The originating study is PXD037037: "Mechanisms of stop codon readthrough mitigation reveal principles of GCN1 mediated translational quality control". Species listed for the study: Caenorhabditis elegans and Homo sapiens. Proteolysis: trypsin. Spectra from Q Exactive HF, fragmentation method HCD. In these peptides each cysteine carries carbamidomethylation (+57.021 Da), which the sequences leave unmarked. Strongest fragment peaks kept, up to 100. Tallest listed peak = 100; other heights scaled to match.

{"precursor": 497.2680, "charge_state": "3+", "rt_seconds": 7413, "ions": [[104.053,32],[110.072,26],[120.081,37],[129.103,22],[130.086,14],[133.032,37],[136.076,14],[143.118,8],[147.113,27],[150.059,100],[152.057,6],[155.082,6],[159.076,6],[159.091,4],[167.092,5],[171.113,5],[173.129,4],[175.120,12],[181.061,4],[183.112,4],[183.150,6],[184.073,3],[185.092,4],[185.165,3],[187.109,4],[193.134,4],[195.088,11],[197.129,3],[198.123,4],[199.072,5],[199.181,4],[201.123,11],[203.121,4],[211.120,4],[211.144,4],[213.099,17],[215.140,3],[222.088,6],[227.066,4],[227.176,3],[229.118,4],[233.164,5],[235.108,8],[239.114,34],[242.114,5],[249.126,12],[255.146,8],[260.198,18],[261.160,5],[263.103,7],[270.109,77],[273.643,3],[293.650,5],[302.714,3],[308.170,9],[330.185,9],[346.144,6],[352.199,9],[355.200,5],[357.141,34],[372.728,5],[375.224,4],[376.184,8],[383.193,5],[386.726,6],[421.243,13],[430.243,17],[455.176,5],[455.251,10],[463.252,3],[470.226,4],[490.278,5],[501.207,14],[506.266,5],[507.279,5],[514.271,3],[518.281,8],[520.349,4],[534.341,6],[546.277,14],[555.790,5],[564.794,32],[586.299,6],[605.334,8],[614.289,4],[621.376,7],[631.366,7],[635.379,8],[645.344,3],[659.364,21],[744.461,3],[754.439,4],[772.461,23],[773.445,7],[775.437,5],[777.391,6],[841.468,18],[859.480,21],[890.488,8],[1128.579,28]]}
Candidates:
1. THIGHLLSPGDLVM 99%
Theoretical neutral mass: 1488.7759 Da
Precursor error: +4.2 ppm
Matched intensity: 49%
Observed mass: 1488.782 Da
Residues whose order the peaks leave open: T1-H2, G4-H5, P9-G10
Explained peaks:
150.06 y1
249.13 y2
239.11 b2
352.20 b3
546.28 b5
273.64 b5++
659.36 b6
330.19 b6++
386.73 b7++
859.48 b8
430.24 b8++
507.28 b10++
1128.58 b11
564.79 b11++
754.44 b7-H2O
841.47 b8-H2O
555.79 b11-H2O++
211.12 a2
518.28 a5
631.37 a6
242.11 internal SPG
270.11 internal PGD
308.17 internal HIG
355.20 internal LSPG
357.14 internal SPGD
383.19 internal PGDL
104.05 immonium M
110.07 immonium H